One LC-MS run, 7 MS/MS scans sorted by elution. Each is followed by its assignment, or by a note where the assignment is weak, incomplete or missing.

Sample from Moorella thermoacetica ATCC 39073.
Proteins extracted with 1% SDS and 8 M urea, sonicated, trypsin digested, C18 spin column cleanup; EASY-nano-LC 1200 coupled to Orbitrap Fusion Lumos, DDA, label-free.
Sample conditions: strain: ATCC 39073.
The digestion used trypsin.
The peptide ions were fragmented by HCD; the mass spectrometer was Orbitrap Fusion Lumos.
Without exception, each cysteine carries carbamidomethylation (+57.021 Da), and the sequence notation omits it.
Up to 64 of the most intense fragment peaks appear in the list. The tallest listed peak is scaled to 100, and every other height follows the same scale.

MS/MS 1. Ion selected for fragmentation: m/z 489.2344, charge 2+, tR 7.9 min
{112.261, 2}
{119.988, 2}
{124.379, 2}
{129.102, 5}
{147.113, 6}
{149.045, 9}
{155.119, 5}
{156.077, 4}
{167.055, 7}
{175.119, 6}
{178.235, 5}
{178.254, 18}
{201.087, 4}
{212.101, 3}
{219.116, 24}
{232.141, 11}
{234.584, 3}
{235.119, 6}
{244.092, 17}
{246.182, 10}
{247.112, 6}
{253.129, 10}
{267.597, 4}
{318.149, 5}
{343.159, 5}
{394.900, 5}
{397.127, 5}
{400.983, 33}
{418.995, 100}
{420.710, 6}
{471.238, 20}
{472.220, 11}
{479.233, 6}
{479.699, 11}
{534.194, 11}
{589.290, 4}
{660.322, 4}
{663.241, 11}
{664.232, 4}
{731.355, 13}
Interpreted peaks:
m/z 156.077: y1
m/z 253.129: y2
m/z 589.290: y5
m/z 660.322: y6
m/z 731.355: y7
m/z 247.112: b2
m/z 318.149: b3
m/z 235.119: y2-H2O
m/z 219.116: a2
Candidate peptides:
* M[Oxidation]VAAAQHPH (80%)
* another sequence or form (20%)

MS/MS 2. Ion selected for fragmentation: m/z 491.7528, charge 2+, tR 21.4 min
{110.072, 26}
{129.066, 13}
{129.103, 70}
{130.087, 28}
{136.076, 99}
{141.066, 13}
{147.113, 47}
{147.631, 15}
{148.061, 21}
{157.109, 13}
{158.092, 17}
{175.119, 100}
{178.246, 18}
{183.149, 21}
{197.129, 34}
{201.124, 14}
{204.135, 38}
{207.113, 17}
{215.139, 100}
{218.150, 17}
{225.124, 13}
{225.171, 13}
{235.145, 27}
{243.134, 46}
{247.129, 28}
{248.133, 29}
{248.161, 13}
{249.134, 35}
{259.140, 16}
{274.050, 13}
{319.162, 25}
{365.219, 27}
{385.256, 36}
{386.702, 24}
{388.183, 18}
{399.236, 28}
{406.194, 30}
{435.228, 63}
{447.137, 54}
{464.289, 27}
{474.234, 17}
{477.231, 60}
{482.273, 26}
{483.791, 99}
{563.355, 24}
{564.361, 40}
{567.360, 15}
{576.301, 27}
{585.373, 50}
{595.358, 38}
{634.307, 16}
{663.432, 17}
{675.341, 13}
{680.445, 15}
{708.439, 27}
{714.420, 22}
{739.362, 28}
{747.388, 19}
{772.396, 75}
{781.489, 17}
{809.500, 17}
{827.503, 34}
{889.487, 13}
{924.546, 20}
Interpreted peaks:
m/z 147.113: y1
m/z 204.135: y2
m/z 319.162: y3
m/z 477.231: y5
m/z 739.362: y7
m/z 243.134: b2
m/z 406.194: b3
m/z 576.301: b5
m/z 129.103: y1-H2O
m/z 130.087: y1-NH3
m/z 225.124: b2-H2O
m/z 388.183: b3-H2O
m/z 215.139: a2
m/z 136.076: Y immonium
Candidate peptides:
* EIYVASDGK at M+1 (99%)
Modifications: none
Matched intensity: 31%
Bonds covered: 7 of 8

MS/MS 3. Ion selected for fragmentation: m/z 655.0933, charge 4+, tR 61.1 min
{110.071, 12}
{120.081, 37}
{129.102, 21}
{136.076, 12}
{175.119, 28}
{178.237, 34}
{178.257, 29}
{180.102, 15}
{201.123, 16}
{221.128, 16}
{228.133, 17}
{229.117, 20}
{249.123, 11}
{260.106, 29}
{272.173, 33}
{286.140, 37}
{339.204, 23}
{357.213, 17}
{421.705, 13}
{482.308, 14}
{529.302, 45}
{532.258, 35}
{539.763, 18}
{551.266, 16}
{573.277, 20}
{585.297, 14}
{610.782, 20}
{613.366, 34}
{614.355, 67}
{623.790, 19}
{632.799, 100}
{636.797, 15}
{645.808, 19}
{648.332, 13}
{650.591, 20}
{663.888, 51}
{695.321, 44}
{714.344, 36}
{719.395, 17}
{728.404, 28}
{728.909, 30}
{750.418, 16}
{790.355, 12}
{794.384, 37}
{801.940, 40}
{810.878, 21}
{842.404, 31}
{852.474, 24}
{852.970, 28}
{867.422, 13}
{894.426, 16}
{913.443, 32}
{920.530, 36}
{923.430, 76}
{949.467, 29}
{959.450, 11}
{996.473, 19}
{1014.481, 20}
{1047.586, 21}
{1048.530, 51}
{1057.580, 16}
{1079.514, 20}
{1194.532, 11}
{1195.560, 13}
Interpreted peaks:
m/z 175.119: y1
m/z 613.366: y5
m/z 750.418: y6
m/z 920.530: y8
m/z 1057.580: y9
m/z 529.302: y9++
m/z 614.355: y11++
m/z 663.888: y12++
m/z 728.404: y13++
m/z 801.940: y14++
m/z 852.474: y15++
m/z 585.297: b5
m/z 714.344: b6
m/z 842.404: b7
m/z 421.705: b7++
m/z 913.443: b8
m/z 1014.481: b9
m/z 645.808: b11++
m/z 719.395: y13-H2O++
m/z 996.473: b9-H2O
m/z 636.797: b11-H2O++
m/z 650.591: precursor-NH3++++
m/z 286.140: internal EVG
m/z 110.071: H immonium
m/z 120.081: F immonium
m/z 728.909: y13++ isotope
m/z 852.970: y15++ isotope
Candidate peptides:
* IREEGEQATFEVGIHGLHPELVR at M+1 (99%)
Modifications: none
Matched intensity: 45%
Bonds covered: 13 of 22

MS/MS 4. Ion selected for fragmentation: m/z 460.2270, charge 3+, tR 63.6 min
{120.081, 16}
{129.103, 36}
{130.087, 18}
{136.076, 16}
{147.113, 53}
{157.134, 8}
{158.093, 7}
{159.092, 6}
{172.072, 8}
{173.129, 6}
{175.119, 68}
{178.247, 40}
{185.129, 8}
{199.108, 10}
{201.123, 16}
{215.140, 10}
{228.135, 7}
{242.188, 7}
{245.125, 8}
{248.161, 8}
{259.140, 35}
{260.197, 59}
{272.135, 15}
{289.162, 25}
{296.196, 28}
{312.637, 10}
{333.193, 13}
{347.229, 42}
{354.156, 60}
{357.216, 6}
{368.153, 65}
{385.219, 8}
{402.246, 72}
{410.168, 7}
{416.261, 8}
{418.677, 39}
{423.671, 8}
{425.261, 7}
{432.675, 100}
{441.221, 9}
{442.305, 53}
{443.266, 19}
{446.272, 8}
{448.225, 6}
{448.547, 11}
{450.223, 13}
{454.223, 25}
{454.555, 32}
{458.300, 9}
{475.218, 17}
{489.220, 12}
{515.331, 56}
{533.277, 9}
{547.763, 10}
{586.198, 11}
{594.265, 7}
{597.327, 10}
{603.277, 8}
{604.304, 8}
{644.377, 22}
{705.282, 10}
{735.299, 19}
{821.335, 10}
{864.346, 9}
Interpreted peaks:
m/z 175.119: y1
m/z 289.162: y2
m/z 402.246: y3
m/z 515.331: y4
m/z 644.377: y5
m/z 547.763: y9++
m/z 604.304: y10++
m/z 441.221: y11+++
m/z 172.072: b2
m/z 735.299: b7
m/z 864.346: b8
m/z 158.093: y1-NH3
m/z 272.135: y2-NH3
m/z 385.219: y3-NH3
m/z 489.220: y8-H2O++
m/z 454.223: precursor-H2O+++
m/z 454.555: precursor-NH3+++
Candidate peptides:
* GNIVSPEEIINR plus a calcium ion in place of two protons (+37.947 Da), site not determined (90%)

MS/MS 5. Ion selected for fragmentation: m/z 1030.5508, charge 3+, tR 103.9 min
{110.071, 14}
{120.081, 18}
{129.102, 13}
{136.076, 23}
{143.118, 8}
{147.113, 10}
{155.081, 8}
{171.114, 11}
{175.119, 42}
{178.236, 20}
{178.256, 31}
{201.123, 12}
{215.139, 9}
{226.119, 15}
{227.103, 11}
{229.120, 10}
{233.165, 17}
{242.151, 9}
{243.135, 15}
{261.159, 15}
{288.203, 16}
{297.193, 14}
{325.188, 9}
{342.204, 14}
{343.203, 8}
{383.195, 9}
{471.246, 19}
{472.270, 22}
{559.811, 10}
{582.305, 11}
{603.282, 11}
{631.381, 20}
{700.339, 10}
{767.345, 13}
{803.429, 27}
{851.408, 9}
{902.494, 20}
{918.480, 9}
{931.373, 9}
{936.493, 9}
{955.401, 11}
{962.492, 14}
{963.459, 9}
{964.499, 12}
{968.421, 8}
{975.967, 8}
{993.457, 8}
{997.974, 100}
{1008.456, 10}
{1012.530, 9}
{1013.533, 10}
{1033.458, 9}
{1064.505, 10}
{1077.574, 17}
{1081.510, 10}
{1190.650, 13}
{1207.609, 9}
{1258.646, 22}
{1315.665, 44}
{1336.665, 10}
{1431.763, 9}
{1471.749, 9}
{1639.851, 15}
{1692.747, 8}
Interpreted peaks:
m/z 175.119: y1
m/z 288.203: y2
m/z 631.381: y5
m/z 803.429: y7
m/z 902.494: y8
m/z 1258.646: y11
m/z 1315.665: y12
m/z 1471.749: y14
m/z 1639.851: y16
m/z 582.305: b5
m/z 851.408: b8
m/z 964.499: b9
m/z 1077.574: b10
m/z 1190.650: b11
m/z 1012.530: y9-H2O
m/z 1013.533: y9-NH3
m/z 1431.763: b14-H2O
m/z 936.493: a9
m/z 226.119: internal PAG
m/z 325.188: internal PAGV
m/z 342.204: internal DLI
m/z 383.195: internal PGDL
m/z 110.071: H immonium
Candidate peptides:
* VMTLHPGDLILTGTPAGVGPMQVGDTIEIR at M+1 (90%)
Modifications: none
Matched intensity: 39%
Bonds covered: 14 of 29

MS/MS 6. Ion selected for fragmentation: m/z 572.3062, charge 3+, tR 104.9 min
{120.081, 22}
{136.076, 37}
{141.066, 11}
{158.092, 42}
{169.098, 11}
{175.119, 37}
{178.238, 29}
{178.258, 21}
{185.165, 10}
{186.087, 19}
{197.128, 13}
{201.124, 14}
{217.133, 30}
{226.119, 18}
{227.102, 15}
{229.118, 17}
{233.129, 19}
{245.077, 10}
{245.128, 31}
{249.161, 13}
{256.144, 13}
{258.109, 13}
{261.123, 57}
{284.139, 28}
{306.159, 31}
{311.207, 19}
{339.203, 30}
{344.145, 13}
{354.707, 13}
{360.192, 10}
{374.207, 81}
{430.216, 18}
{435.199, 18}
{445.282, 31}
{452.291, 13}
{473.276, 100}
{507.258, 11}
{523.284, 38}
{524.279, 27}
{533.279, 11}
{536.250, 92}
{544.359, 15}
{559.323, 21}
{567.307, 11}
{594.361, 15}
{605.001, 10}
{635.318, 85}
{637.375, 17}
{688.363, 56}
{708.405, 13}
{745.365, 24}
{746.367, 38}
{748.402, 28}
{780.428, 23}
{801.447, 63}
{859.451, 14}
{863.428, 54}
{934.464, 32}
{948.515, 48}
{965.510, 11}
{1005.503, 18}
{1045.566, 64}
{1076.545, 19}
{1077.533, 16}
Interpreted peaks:
m/z 175.119: y1
m/z 306.159: y2
m/z 435.199: y3
m/z 536.250: y4
m/z 635.318: y5
m/z 748.402: y6
m/z 863.428: y7
m/z 934.464: y8
m/z 1005.503: y9
m/z 1076.545: y10
m/z 186.087: b2
m/z 524.279: b6
m/z 708.405: b8
m/z 965.510: b11
m/z 507.258: b6-NH3
m/z 158.092: a2
m/z 226.119: internal PAG
m/z 258.109: internal AAD
m/z 339.203: internal PAGI
Candidate peptides:
* NAPAGIIAAADLVTEMR at M+2 (99%)
Modifications: none
Matched intensity: 34%
Bonds covered: 12 of 16

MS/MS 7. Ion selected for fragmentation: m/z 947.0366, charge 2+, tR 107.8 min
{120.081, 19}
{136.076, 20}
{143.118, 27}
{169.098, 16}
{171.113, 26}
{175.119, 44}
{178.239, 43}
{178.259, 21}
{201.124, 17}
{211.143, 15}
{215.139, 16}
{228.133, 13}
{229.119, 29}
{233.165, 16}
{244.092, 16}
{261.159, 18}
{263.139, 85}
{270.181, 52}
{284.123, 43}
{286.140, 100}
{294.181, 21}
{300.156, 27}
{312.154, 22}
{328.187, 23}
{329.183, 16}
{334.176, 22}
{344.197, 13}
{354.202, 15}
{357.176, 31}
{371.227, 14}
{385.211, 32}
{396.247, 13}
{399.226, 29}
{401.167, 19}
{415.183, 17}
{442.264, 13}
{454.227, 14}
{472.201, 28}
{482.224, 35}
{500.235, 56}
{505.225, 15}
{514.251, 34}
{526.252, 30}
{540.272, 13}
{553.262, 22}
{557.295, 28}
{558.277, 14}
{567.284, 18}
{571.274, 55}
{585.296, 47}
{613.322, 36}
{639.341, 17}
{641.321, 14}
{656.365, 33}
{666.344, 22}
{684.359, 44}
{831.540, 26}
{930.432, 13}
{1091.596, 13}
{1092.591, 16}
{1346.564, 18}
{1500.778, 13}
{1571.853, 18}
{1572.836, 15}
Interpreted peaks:
m/z 294.181: y2
m/z 831.540: y7
m/z 211.143: b2
m/z 930.432: b9-H2O
m/z 120.081: F immonium
m/z 136.076: Y immonium
Candidate peptides:
* IPADYGIMSIPTLILFK at M+1 (20%)
* VAVSQAVERVAGRPPAER at M+1 (10%)
* another sequence or form (70%)